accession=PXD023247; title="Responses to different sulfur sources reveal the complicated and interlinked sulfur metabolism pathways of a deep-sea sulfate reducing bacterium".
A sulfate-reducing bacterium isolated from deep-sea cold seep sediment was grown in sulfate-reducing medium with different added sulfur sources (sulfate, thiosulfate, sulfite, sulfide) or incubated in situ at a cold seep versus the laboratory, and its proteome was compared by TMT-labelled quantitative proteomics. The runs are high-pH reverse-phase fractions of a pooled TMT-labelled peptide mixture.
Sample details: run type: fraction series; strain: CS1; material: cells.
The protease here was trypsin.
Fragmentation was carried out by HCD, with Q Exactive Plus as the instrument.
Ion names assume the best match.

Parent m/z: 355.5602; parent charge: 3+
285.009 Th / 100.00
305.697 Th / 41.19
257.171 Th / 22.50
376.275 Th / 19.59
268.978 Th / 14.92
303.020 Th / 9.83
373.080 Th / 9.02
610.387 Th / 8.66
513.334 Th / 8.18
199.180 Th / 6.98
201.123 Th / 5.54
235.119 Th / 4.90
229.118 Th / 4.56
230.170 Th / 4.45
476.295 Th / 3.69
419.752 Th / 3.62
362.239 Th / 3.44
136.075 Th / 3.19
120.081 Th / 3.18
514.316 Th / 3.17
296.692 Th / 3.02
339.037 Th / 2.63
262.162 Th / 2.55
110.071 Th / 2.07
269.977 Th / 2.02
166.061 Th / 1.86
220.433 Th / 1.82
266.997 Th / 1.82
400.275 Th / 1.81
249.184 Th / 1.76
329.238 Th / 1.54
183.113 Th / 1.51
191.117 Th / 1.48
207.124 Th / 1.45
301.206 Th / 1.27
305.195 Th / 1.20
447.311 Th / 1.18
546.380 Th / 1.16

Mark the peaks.
y1 376.28 | y2 513.33 | y2^2 257.17 | y3 610.39 | y3^2 305.70 | y4^2 362.24 | y5^2 419.75 | y6^2 476.30 | a2 199.18 | imm H 110.07 | cleaved tag 230.17

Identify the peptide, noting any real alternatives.
ILDLPHK(tmt)
Chance of being right: 0.99
Other contenders: none in contention

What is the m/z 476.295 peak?
The annotation at m/z 476.295 is y6^2, which stands for the last 6 residues (LDLPHK), charge 2+.

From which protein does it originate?
Glyceraldehyde-3-phosphate dehydrogenase (gap, A0A6P1ZJK8), residues 190 to 196.

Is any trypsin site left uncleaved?
Zero missed sites.